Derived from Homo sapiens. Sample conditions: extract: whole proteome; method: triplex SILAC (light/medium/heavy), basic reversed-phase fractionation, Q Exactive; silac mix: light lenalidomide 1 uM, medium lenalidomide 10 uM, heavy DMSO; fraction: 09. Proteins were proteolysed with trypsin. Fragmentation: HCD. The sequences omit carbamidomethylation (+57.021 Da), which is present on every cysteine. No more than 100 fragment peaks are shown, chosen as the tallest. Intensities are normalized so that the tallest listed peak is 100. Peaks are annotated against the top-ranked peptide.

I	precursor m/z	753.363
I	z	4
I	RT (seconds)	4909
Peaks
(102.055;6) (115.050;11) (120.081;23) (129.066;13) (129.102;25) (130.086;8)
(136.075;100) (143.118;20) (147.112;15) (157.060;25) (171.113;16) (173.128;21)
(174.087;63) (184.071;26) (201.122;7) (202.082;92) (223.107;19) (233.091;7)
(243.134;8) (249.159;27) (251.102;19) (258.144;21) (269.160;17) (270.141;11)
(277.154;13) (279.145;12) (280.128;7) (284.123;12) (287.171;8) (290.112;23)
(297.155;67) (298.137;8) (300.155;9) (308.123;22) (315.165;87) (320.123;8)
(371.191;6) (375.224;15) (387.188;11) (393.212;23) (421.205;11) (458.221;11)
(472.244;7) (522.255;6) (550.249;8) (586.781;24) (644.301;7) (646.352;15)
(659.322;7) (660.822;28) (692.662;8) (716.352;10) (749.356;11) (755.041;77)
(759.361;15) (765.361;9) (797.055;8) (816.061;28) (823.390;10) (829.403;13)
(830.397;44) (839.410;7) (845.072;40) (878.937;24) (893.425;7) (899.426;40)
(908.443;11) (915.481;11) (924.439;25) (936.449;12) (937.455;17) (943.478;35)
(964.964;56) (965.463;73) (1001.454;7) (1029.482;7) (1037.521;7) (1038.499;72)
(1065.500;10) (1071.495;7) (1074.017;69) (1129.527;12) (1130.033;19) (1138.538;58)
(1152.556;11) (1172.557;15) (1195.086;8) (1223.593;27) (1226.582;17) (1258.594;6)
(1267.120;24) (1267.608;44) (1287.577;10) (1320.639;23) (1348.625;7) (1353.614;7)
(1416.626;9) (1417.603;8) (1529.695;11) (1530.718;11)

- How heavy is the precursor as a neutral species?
  From (m/z − 1.00728) × 4 we get 3009.423 Da.

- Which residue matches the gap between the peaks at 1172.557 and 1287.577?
  For a gap of 115.020, the match is aspartate (D), with residue mass 115.027.

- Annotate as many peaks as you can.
  147.11 y1
375.22 y3
646.35 y5
908.44 y7
1071.50 y8
1172.56 y9
586.78 y9^2+
1287.58 y10
644.30 y10^2+
1416.63 y11
1529.70 y12
765.36 y12^2+
829.40 y13^2+
878.94 y14^2+
936.45 y15^2+
964.96 y16^2+
1038.50 y17^2+
692.66 y17^3+
1074.02 y18^2+
716.35 y18^3+
1138.54 y19^2+
759.36 y19^3+
1195.09 y20^2+
797.06 y20^3+
1223.59 y21^2+
816.06 y21^3+
1267.12 y22^2+
845.07 y22^3+
1348.63 y23^2+
899.43 y23^3+
202.08 b2
315.17 b3
1353.61 b13
129.10 y1-18
130.09 y1-17
258.14 y2-18
472.24 y4-18
1029.48 y17-18^2+
1129.53 y19-18^2+
1130.03 y19-17^2+
1258.59 y22-17^2+
184.07 b2-18
297.16 b3-18
298.14 b3-17
1065.50 b10-17
174.09 a2
287.17 a3
143.12 GL-28 internal
171.11 GL internal
173.13 SI-28 internal
201.12 SI internal
223.11 YS-28 internal
233.09 YS-18 internal
243.13 LE internal
249.16 IY-28 internal
251.10 YS internal
277.15 IY internal
290.11 YSG-18 internal
300.16 GLE internal
308.12 YSG internal
320.12 FGD internal
371.19 GLEA internal
387.19 SGLE internal
421.21 IYSG internal
102.06 immonium E
120.08 immonium F
136.08 immonium Y
965.46 y16^2+ M+1

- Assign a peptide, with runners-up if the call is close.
  NSIYSGLEAFGDVKLEDTYFDRDVEK [0.99]

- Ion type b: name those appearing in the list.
  b2, b3 and b13.